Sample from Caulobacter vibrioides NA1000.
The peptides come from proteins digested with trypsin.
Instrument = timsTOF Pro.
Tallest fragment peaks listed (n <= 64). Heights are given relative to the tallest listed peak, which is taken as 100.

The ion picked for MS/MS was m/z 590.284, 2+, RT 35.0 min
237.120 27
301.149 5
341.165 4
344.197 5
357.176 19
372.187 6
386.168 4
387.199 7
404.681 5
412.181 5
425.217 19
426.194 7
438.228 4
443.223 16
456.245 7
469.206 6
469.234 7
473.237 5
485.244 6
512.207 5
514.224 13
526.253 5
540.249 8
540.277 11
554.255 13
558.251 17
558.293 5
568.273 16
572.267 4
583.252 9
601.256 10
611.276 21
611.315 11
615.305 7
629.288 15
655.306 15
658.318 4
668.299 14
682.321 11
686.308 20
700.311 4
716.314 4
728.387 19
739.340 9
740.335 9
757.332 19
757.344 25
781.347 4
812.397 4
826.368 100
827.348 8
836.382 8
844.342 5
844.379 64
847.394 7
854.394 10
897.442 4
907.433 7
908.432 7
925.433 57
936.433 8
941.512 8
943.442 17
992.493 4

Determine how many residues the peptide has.
A total of 14 residues.

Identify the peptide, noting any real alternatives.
{"SGVGAADAGASVFA": "99%"}

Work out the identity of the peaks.
237.120 y_2, 301.149 b_4, 372.187 b_5, 425.217 b_6-H2O, 443.223 b_6, 558.251 b_7, 611.276 b_8-H2O, 629.288 b_8, 658.318 a_9, 668.299 b_9-H2O, 686.308 b_9, 739.340 b_10-H2O, 757.344 b_10, 826.368 b_11-H2O, 844.379 b_11, 925.433 b_12-H2O, 936.433 y_11, 943.442 b_12

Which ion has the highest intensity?
Ion: b_11-H2O. m/z: 826.368. Corresponds to the first 11 residues (SGVGAADAGAS), charge 1+ after loss of water.

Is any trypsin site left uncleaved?
None present.

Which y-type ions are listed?
y2 and y11.

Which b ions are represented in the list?
b4, b5, b6, b7, b8, b9, b10, b11 and b12.